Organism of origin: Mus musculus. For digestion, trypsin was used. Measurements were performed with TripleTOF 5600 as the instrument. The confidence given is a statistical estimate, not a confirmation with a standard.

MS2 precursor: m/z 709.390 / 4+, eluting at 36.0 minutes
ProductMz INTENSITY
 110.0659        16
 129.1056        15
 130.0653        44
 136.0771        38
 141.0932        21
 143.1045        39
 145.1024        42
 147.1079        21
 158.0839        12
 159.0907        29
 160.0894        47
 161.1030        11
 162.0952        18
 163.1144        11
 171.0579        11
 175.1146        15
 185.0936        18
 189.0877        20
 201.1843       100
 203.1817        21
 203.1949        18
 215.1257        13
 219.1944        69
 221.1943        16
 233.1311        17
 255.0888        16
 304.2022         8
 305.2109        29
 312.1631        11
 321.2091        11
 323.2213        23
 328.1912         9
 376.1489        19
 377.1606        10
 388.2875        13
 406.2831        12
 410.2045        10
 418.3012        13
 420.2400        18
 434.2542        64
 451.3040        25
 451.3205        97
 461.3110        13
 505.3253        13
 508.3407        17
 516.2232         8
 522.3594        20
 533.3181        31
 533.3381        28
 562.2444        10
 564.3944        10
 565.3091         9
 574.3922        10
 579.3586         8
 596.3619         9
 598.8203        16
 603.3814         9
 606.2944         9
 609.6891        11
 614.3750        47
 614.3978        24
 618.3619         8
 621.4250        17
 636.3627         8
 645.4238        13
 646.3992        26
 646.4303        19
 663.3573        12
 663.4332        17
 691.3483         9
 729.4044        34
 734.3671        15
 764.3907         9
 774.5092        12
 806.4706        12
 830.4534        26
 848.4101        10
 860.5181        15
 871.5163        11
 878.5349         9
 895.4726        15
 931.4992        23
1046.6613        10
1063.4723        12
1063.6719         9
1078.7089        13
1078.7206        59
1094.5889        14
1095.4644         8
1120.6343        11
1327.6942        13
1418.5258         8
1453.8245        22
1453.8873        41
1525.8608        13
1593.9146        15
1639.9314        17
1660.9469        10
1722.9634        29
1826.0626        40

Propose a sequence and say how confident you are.
[+304.2054]-EVIK[+304.2054]PYDWTYTTDYK[+304.2054], 99%

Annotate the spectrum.
136.0771 imm. Y, 159.0907 imm. W, 305.2109 cleaved tag, 376.1489 int(PYD), 434.2542 b1, 451.3205 y1, 505.3253 a2, 533.3181 b2, 614.3750 y2, 646.3992 b3, 691.3483 y8²⁺, 729.4044 y3, 830.4534 y4, 931.4992 y5, 1078.7089 b4, 1094.5889 y6, 1453.8245 b7, 1639.9314 b8, 1722.9634 b9-H2O

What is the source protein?
TIP41-like protein (Tiprl, Q8BH58), residues 103 to 117.

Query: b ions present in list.
b1, b2, b3, b4, b7 and b8.

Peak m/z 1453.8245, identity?
At m/z 1453.8245 the ion is b7, which denotes the first 7 residues (EVIKPYD), charge 1+.